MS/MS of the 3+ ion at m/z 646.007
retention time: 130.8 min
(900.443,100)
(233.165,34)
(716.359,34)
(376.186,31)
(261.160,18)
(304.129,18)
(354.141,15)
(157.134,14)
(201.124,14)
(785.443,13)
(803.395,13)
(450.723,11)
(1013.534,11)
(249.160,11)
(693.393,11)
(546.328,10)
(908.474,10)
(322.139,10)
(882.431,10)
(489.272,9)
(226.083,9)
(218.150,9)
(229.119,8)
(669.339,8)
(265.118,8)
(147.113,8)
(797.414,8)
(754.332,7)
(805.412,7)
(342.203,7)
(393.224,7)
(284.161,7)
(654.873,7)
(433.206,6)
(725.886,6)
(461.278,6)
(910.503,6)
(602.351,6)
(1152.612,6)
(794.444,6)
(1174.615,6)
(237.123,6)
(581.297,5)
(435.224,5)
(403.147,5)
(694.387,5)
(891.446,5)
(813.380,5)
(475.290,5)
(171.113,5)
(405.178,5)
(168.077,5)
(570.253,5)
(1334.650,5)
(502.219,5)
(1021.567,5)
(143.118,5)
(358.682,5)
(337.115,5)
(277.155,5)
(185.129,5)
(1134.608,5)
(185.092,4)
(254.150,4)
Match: FLDILGTYIPSPK(+58.01)GNDK, probability 70%; else other, probability 30%
Peaks accounted for: internal-LG-CO = 143.118; y_1 = 147.113; internal-LG = 171.113; internal-PS = 185.092; internal-LD-CO = 201.124; internal-LD = 229.119; a_2 = 233.165; internal-TY-CO = 237.123; internal-YI-CO = 249.160; b_2 = 261.160; internal-TY = 265.118; internal-YI = 277.155; internal-PK(+58.01) = 284.161; internal-GTY-H2O = 304.129; internal-GTY = 322.139; internal-LDI = 342.203; y_6^2+ = 358.682; b_3 = 376.186; y_4 = 433.206; internal-LGTY = 435.224; y_8^2+ = 450.723; a_4 = 461.278; b_4 = 489.272; internal-PK(+58.01)GND = 570.253; b_5 = 602.351; y_6 = 716.359; y_7 = 803.395; y_8-H2O = 882.431; y_8 = 900.443; y_9 = 1013.534; y_12 = 1334.650

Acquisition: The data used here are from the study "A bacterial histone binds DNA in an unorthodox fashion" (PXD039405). The sample: organism: Bdellovibrio bacteriovorus; material: cells; extract: whole cell extract; method: Q Exactive, HCD, 120 min gradient. Peptides were generated by digestion with trypsin. Precursor fragmentation: HCD.